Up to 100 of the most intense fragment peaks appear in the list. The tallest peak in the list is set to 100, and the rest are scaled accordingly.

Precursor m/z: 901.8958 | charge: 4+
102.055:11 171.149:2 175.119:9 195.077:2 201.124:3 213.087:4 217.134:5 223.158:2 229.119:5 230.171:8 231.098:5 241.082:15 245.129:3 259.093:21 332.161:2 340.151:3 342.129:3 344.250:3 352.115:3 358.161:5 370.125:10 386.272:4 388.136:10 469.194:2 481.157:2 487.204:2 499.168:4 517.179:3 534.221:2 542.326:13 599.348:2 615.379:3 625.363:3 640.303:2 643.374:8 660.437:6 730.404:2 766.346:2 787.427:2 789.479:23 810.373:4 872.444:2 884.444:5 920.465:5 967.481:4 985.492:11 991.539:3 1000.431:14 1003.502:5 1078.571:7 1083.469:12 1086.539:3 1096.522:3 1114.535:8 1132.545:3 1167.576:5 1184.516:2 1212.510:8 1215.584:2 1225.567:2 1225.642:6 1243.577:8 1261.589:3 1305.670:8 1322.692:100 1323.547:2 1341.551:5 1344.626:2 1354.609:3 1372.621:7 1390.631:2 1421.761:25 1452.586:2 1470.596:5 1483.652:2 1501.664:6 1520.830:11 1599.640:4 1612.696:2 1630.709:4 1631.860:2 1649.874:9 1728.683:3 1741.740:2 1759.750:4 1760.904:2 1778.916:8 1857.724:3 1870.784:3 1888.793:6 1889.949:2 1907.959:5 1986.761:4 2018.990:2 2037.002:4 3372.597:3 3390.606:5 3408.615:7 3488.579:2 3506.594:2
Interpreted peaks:
m/z 175.119: y1 +R
m/z 660.437: y3 +QK[TMT6plex]
m/z 789.479: y4 +E
m/z 991.539: y6 +SD
m/z 1078.571: y7 +S
m/z 1225.642: y8 +F
m/z 1322.692: y9 +P
m/z 1421.761: y10 +V
m/z 1520.830: y11 +V
m/z 1649.874: y12 +E
m/z 1778.916: y13 +E
m/z 1907.959: y14 +E
m/z 2037.002: y15 +E
m/z 386.272: b1 +[TMT6plex]-R
m/z 640.303: b3 +SS[Phospho]
m/z 1000.431: b7
m/z 1305.670: y9-NH3
m/z 1631.860: y12-H2O
m/z 1760.904: y13-H2O
m/z 1889.949: y14-H2O
m/z 2018.990: y15-H2O
m/z 542.326: b3-H3PO4
m/z 643.374: b4-H3PO4
m/z 730.404: b5-H3PO4
m/z 810.373: b5-H2O
m/z 787.427: b6-H3PO4
m/z 1083.469: b8-H3PO4
m/z 1212.510: b9-H3PO4
m/z 1341.551: b10-H3PO4
m/z 1470.596: b11-H3PO4
m/z 1599.640: b12-H3PO4
m/z 1728.683: b13-H3PO4
m/z 1857.724: b14-H3PO4
m/z 1986.761: b15-H3PO4
m/z 201.124: internal EV-CO
m/z 217.134: internal PF-CO
m/z 229.119: internal EV
m/z 231.098: internal EE-CO
m/z 241.082: internal EE-H2O
m/z 245.129: internal PF
m/z 259.093: internal EE
m/z 332.161: internal PFS
m/z 340.151: internal EEV-H2O
m/z 358.161: internal EEV
m/z 370.125: internal EEE-H2O
m/z 388.136: internal EEE
m/z 487.204: internal EEEV
m/z 517.179: internal EEEE
m/z 534.221: internal PFSSD
m/z 102.055: immonium E
m/z 230.171: whole tag
Likeliest peptide: [TMT6plex]-RSS[Phospho]TSGDT[Phospho]EEEEEEEVVPFSSDEQK[TMT6plex]R
Certainty: 0.55
Also possible: [TMT6plex]-RS[Phospho]STSGDT[Phospho]EEEEEEEVVPFSSDEQK[TMT6plex]R (prob. 0.40)
Source protein: Zinc finger protein 185 (ZNF185, O15231)
Location: 151-176

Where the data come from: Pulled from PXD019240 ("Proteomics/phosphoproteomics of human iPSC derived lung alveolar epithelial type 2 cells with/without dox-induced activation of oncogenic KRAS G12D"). Derived from Homo sapiens. Recorded for this sample: strain: iPSC line with NKX2-1 GFP and SFTPC tdTomato reporters; material: iPSC-derived alveolar epithelial type 2 cells; genotype: doxycycline-inducible KRAS G12D in AAVS1; extract: phosphopeptide enrichment; tmt mix: doxycycline vs vehicle. The digest was prepared with trypsin. The measurements were made on Q Exactive HF-X. Peaks come from MaxQuant's processed lists, in which most multiply charged fragments are given as 1+.